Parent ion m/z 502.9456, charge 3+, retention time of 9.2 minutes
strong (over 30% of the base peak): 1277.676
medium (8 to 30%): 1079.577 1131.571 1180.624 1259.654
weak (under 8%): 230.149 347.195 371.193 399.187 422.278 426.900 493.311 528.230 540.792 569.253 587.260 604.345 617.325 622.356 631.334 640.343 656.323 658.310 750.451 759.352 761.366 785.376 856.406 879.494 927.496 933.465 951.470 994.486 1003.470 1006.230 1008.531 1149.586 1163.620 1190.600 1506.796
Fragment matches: y3+ +FKK = 422.278 | y4+ +A = 493.311 | y5+ +E = 622.356 | y6+ +K = 750.451 | y7+ +E = 879.494 | y8+ +E = 1008.531 | y9+ +A = 1079.577 | y10+ +T = 1180.624 | y11+ +P = 1277.676 | b2+ +TK = 230.149 | y5-H2O+ = 604.345 | y11-H2O+ = 1259.654 | int. PTAE = 399.187 | int. PTAEE = 528.230 | int. PTAEEK = 656.323
Leading candidate: TKPTAEEKEAFKK
Match confidence: very high
Runners-up: none in contention
Modifications: none
Calculated mass: 1505.8090 Da
Precursor mass error: +4.0 ppm
Matched intensity: 71%
Protein match: LTXXQ motif family protein (SAMN05444388_11379, A0A1M5UB45)
Residues: 83-95
Taxon: Flavobacterium johnsoniae

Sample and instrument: The specimen is from Flavobacterium johnsoniae. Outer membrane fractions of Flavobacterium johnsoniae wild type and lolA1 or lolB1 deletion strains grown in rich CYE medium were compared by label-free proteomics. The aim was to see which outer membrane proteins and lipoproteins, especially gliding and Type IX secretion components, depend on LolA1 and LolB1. The protease here was trypsin. Tandem mass spectra were obtained on timsTOF Pro.